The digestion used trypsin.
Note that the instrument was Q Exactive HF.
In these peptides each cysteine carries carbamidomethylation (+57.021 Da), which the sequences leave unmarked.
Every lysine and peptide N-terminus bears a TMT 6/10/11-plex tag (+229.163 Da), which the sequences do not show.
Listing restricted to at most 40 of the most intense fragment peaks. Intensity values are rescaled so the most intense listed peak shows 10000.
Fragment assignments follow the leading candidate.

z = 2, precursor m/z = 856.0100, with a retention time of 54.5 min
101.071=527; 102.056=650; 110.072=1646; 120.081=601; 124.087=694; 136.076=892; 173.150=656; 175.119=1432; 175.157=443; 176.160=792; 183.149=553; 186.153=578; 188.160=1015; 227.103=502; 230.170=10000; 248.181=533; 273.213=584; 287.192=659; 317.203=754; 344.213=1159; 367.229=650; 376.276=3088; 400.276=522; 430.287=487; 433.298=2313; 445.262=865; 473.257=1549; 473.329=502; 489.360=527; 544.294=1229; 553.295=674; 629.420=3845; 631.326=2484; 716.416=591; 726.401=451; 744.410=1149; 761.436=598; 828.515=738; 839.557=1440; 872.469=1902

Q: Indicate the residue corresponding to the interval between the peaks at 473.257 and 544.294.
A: That is a gap of 71.037, so it matches alanine (A) (residue mass 71.037).

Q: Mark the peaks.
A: 376.276 y1, 433.298 y2, 629.420 y4, 839.557 y6, 344.213 b1, 473.257 b2, 544.294 b3, 631.326 b4, 744.410 b5, 872.469 b6, 726.401 b5-H2O, 445.262 a2, 716.416 a5, 101.071 immonium Q, 102.056 immonium E, 230.170 whole tag

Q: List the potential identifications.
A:
  NEASLQPLPVGK (fairly high, 90%)

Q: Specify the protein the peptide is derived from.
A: Xin actin-binding repeat-containing protein 2 (Xirp2, Q4U4S6), residues 1949 to 1960.